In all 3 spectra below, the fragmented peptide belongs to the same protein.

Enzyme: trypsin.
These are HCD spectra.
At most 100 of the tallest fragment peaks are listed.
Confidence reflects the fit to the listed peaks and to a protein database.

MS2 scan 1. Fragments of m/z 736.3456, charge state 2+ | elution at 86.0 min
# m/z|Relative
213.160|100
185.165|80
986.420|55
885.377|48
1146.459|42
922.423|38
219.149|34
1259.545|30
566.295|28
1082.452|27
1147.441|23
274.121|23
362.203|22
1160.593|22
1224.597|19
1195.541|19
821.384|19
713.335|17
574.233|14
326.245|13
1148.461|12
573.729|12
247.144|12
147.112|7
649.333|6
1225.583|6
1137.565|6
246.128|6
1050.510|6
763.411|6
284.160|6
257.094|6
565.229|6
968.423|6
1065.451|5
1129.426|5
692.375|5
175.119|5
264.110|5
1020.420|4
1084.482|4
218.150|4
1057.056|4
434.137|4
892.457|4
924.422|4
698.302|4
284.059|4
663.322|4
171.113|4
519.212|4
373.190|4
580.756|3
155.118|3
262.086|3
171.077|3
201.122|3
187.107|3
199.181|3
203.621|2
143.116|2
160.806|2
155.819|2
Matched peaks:
* 147.11 = y1+ +K
* 218.15 = y2+ +A
* 362.20 = y4+ +GS
* 566.30 = y6+ +GF
* 713.34 = y7+ +M(+15.99)
* 885.38 = y9+ +GD
* 986.42 = y10+ +T
* 1146.46 = y11+ +C(+57.02)
* 573.73 = y11++
* 1259.55 = y12+ +L
* 213.16 = b2+ +VL
* 326.25 = b3+ +L
* 201.12 = y2-NH3+
* 649.33 = y7-CH4SO+
* 821.38 = y9-CH4SO+
* 922.42 = y10-CH4SO+
* 968.42 = y10-H2O+
* 1082.45 = y11-CH4SO+
* 1129.43 = y11-NH3+
* 565.23 = y11-NH3++
* 1195.54 = y12-CH4SO+
* 185.17 = a2+
* 246.13 = int(LC(+57.02)-CO)
* 262.09 = int(C(+57.02)T)
* 274.12 = int(LC(+57.02))
* 434.14 = int(C(+57.02)TGD)
* 574.23 = y11++ iso1
Proposed sequence: VLLC(+57.02)TGDM(+15.99)GFGSAK (90%)
Likely co-fragmented peptide: FVSSGTEAVM(+15.99)SALR, 2+, precursor 735.87. Ions: y1+ 175.12, b2+ 247.14, y6+ 692.38, y7+ 763.41, y8+ 892.46, y12+ 1224.60

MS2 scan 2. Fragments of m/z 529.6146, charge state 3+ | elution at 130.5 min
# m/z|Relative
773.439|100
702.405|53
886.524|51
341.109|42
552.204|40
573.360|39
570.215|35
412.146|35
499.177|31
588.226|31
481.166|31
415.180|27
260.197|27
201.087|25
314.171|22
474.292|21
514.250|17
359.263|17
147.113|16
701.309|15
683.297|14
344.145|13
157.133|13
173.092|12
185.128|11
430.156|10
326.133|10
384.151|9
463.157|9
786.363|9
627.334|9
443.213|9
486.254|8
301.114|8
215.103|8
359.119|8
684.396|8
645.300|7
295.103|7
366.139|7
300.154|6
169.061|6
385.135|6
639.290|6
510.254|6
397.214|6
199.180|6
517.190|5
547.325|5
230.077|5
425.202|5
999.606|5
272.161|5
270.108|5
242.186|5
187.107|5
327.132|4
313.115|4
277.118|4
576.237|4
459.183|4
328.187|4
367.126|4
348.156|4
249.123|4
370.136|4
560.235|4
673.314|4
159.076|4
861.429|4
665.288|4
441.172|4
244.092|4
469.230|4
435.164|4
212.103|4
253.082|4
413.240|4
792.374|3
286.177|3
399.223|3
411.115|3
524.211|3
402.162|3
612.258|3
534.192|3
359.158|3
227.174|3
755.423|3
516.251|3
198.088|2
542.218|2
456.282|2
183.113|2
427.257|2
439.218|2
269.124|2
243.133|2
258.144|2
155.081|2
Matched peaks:
* 147.11 = y1+ +K
* 260.20 = y2+ +L
* 359.26 = y3+ +V
* 474.29 = y4+ +D
* 573.36 = y5+ +V
* 702.41 = y6+ +E
* 773.44 = y7+ +A
* 886.52 = y8+ +L
* 999.61 = y9+ +I
* 244.09 = b3+ +EGG
* 359.12 = b4+ +D
* 430.16 = b5+ +A
* 517.19 = b6+ +S
* 588.23 = b7+ +A
* 701.31 = b8+ +I
* 242.19 = y2-H2O+
* 456.28 = y4-H2O+
* 684.40 = y6-H2O+
* 755.42 = y7-H2O+
* 169.06 = b2-H2O+
* 341.11 = b4-H2O+
* 412.15 = b5-H2O+
* 499.18 = b6-H2O+
* 570.22 = b7-H2O+
* 683.30 = b8-H2O+
* 159.08 = a2+
* 402.16 = a5+
* 673.31 = a8+
* 157.13 = int(AI-CO)
* 173.09 = int(AE-CO)
* 185.13 = int(AI)
* 187.11 = int(VD-CO)
* 199.18 = int(IL-CO)
* 201.09 = int(AE)
* 215.10 = int(VD)
* 227.17 = int(IL)
* 230.08 = int(GGD)
* 272.16 = int(SAI)
* 300.15 = int(AEV)
* 301.11 = int(GGDA)
* 314.17 = int(LAE)
* 326.13 = int(EVD-H2O)
* 328.19 = int(DVL)
* 344.15 = int(EVD)
* 413.24 = int(LAEV)
* 415.18 = int(AEVD)
* 427.26 = int(ILAE)
* 443.21 = int(EVDV)
Proposed sequence: EGGDASAILAEVDVLK (99%)

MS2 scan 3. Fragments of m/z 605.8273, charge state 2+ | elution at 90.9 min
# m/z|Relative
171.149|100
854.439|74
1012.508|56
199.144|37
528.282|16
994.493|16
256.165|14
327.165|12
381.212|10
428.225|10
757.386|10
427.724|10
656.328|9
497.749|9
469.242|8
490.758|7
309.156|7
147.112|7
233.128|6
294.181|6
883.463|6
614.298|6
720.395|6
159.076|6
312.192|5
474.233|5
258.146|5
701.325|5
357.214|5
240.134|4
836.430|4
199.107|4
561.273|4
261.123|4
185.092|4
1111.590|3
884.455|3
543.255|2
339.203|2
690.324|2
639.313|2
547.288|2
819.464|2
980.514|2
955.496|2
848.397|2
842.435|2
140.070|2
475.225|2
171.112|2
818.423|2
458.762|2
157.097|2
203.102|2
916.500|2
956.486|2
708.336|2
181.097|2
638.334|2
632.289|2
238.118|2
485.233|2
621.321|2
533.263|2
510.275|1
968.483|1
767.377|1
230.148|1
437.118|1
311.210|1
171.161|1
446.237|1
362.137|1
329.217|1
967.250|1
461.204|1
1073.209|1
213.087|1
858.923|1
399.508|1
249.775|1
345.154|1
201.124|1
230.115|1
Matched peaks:
* 147.11 = y1+ +K
* 294.18 = y2+ +F
* 381.21 = y3+ +S
* 528.28 = y4+ +F
* 757.39 = y6+ +TQ
* 854.44 = y7+ +P
* 427.72 = y7++
* 955.50 = y8+ +T
* 1012.51 = y9+ +G
* 199.14 = b2+ +VV
* 256.17 = b3+ +G
* 357.21 = b4+ +T
* 510.28 = y4-H2O+
* 638.33 = y5-H2O+
* 639.31 = y5-NH3+
* 836.43 = y7-H2O+
* 469.24 = y8-H2O++
* 994.49 = y9-H2O+
* 497.75 = y9-H2O++
* 547.29 = y10-H2O++
* 339.20 = b4-H2O+
* 171.15 = a2+
* 329.22 = a4+
* 157.10 = int(VG)
* 159.08 = int(GT)
* 171.11 = int(TP-CO)
* 181.10 = int(TP-H2O)
* 199.11 = int(TP)
* 230.12 = int(TQ)
* 240.13 = int(VGT-H2O)
* 258.15 = int(VGT)
* 309.16 = int(PTQ-H2O)
* 327.17 = int(PTQ)
* 474.23 = int(PTQF)
* 708.34 = int(PTQFSF)
* 428.23 = y7++ iso1
Proposed sequence: VVGTPTQFSFK (99%)

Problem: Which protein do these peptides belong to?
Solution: Serine--tRNA ligase (serS, Q6MRK1, Bdellovibrio bacteriovorus).

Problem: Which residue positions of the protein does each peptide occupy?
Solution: EGGDASAILAEVDVLK (72-87), VVGTPTQFSFK (133-143), VLLCTGDMGFGSAK (327-340).

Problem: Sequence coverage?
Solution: Out of 431 residues, 41; that is 10%.